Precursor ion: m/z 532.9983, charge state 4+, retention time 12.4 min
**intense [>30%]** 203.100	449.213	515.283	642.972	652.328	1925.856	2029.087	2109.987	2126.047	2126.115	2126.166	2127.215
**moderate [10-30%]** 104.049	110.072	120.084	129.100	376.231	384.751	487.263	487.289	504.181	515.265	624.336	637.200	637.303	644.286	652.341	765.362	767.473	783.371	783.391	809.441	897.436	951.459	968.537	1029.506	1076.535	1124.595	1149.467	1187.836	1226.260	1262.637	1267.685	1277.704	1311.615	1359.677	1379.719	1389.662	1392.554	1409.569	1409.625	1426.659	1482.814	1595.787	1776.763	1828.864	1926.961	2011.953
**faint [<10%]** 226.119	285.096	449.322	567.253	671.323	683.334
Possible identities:
  RLNMHMNVQNGKWDSDPS 90%
Modified residues: none | Formula: C88H137N29O29S2 | Monoisotopic mass: 2127.9578 Da | Mass error: +2.9 ppm | Explained intensity: 25% | Cleavages seen: 7 of 17 | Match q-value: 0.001 | Protein: Amyloid-beta precursor protein (APP, P05067) | Protein positions: 40-57 | Organism: Homo sapiens
Peak annotations: 110.072 immonium H; 203.100 y2+; 449.213 b7++; 487.289 a4+; 515.283 b4+; 567.253 y10++; 642.972 b16+++; 652.341 b5+; 765.362 b6-H2O+; 783.371 b6+; 897.436 b7+; 1124.595 b9+; 1926.961 b16+

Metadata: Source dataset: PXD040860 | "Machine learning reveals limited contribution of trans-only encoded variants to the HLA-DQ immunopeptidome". Biological source: Homo sapiens. The experiment did not involve protease digestion of the sample. Acquisition instrument: TripleTOF 5600.